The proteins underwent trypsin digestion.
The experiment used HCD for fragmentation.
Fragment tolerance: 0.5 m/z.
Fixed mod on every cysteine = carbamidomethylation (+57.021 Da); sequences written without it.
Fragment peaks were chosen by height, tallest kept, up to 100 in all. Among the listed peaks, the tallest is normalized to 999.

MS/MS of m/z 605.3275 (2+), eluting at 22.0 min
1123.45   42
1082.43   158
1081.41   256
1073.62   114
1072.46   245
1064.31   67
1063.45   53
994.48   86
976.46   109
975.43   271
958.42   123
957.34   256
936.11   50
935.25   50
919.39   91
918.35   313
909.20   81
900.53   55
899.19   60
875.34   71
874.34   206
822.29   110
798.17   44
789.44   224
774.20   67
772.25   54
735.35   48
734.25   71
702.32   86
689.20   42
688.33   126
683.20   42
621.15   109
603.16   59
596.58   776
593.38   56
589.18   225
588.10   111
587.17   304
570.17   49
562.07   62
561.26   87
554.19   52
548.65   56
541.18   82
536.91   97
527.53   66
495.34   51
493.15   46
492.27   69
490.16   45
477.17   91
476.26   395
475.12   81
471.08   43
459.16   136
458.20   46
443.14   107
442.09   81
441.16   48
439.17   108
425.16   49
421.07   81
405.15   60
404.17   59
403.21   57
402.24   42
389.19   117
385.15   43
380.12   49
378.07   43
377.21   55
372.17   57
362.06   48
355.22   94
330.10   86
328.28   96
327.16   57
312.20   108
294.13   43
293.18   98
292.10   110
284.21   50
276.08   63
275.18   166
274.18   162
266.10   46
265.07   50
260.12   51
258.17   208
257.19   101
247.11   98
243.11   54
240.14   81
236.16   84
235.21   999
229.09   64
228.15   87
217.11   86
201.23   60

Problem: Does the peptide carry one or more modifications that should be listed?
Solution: No, none.

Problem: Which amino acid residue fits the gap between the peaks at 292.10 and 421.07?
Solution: The gap equals 128.97 and corresponds to glutamate (E), which has a residue mass of 129.04.

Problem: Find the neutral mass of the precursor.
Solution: Result 1208.640 Da; calc: (m/z − 1.00728) × 2.

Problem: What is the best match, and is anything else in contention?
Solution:
- KYESIISNQK	99%

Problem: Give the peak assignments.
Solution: 275.18 is y2, 389.19 is y3, 476.26 is y4, 589.18 is y5, 702.32 is y6, 789.44 is y7, 918.35 is y8, 1081.41 is y9, 541.18 is y9^2+, 292.10 is b2, 421.07 is b3, 621.15 is b5, 734.25 is b6, 257.19 is y2-H2O, 258.17 is y2-NH3, 372.17 is y3-NH3, 458.20 is y4-H2O, 900.53 is y8-H2O, 274.18 is b2-H2O, 403.21 is b3-H2O, 404.17 is b3-NH3, 490.16 is b4-H2O, 603.16 is b5-H2O, 596.58 is precursor-H2O^2+, 477.17 is y4 iso1, 919.39 is y8 iso1, 1082.43 is y9 iso1

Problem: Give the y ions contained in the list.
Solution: y2, y3, y4, y5, y6, y7, y8 and y9.